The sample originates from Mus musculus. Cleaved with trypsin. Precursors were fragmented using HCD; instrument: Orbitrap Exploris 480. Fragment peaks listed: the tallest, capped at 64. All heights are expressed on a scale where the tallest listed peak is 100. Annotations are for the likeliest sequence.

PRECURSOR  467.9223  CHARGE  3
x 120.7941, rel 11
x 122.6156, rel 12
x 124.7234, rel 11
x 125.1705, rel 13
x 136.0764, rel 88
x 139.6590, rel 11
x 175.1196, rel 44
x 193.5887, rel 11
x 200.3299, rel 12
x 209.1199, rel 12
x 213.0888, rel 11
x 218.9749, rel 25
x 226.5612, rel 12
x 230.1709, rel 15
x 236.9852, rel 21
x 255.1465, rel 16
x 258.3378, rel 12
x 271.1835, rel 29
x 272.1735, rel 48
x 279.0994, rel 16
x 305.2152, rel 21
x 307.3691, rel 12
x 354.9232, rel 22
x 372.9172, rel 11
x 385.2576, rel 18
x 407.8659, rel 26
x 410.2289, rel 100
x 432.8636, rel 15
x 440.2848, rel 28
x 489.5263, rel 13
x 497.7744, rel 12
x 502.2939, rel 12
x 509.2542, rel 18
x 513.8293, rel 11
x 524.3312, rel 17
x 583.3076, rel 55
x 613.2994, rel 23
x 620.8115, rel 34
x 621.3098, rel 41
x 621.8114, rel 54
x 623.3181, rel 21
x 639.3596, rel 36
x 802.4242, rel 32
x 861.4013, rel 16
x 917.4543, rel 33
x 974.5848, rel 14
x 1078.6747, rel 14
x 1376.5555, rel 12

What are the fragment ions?
y6^2 (410.2289) | Y immonium (136.0764) | b2 (583.3076) | y2 (272.1735) | y1 (175.1196) | y5-NH3 (639.3596) | y7-NH3 (917.4543) | y6-NH3 (802.4242) | y4^2 (271.1835) | a1 (440.2848) | intact tag (305.2152) | b5^2 (509.2542) | y3 (385.2576) | y4-NH3 (524.3312) | internal DY (279.0994) | b4 (861.4013) | y2-NH3 (255.1465)

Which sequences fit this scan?
(tmtpro)-YDYDRLPR, 0.99